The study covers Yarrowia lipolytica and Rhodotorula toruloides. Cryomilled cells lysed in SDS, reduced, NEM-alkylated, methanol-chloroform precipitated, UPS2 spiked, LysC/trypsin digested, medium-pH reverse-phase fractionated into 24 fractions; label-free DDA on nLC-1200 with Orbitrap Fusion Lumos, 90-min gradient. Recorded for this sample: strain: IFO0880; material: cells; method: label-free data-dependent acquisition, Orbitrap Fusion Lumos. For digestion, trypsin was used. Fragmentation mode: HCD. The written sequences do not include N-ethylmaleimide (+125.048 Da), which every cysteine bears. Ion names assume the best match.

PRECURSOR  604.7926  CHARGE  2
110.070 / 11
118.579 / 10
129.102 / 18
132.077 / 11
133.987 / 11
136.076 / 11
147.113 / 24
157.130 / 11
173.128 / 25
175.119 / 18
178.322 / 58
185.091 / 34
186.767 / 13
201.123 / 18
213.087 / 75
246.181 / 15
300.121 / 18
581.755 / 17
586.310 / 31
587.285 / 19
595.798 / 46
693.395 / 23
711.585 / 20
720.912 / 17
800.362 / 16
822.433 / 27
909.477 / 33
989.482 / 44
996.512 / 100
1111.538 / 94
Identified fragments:
y1-H2O: 129.102
y1: 147.113
a2: 185.091
b2: 213.087
y2: 246.181
b3: 300.121
p-H2O^2: 595.798
y6: 693.395
y7: 822.433
y8: 909.477
y9: 996.512
y10: 1111.538
Interpretation: PDSSETQAFVK (very high)
Chemical formula: C52H81N13O20; Calculated monoisotopic mass: 1207.5721 Da; Bonds covered: 7 of 10; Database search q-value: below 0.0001; Specificity: one end was not made by the enzyme; Stretches of unproven order: T6-F9